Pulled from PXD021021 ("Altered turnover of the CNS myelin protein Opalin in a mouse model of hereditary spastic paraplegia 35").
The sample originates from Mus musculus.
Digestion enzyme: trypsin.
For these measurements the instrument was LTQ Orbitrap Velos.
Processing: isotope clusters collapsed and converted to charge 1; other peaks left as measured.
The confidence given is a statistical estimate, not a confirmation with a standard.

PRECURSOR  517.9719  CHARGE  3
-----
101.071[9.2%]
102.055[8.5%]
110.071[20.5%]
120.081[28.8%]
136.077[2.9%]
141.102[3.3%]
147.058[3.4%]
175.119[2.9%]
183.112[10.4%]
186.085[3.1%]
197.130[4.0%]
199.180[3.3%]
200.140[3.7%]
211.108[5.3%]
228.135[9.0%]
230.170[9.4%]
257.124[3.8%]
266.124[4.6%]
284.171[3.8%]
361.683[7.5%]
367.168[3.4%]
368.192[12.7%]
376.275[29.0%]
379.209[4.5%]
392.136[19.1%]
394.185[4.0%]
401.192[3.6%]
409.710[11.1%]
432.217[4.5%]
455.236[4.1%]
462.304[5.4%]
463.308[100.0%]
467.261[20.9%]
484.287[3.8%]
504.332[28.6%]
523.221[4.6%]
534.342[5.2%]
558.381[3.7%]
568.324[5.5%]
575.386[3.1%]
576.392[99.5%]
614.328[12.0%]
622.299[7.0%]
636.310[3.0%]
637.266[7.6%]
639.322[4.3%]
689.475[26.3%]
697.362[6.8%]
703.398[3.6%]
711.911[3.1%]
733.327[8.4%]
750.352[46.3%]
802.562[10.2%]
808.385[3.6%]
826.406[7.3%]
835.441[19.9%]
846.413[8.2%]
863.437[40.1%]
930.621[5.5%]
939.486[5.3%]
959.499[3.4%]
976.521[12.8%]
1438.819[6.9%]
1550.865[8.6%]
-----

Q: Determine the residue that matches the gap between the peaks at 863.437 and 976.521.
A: Spacing 113.084 -> leucine or isoleucine (L/I), residue mass 113.084.

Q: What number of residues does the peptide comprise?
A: Number of residues: 11.

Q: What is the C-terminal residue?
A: K = lysine.

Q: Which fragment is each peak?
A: y1+ +K(tmt) = 376.275, y2+ +S = 463.308, y3+ +L = 576.392, y4+ +I = 689.475, y5+ +L = 802.562, y6+ +Q = 930.621, y7++ +H = 534.342, y10+ +NEQ = 1438.819, b2+ +LN = 228.135, b5+ +EQH = 622.299, b6+ +Q = 750.352, b7+ +L = 863.437, b7++ = 432.217, b8+ +I = 976.521, y3-H2O+ = 558.381, b2-NH3+ = 211.108, b6-NH3+ = 733.327, b6-NH3++ = 367.168, b7-NH3+ = 846.413, b8-NH3+ = 959.499, a2+ = 200.140, a7+ = 835.441, QH internal = 266.124, HQL internal = 379.209, QHQ internal = 394.185, imm(Q) = 101.071, imm(E) = 102.055, imm(H) = 110.071, intact tag = 230.170

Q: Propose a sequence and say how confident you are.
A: LNEQHQLILSK(tmt), 0.99

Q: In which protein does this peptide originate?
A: Stromal membrane-associated protein 1 (Smap1, Q91VZ6), residues 13 to 23.

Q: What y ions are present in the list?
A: y1, y2, y3, y4, y5, y6, y7 and y10.

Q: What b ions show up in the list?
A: b2, b5, b6, b7 and b8.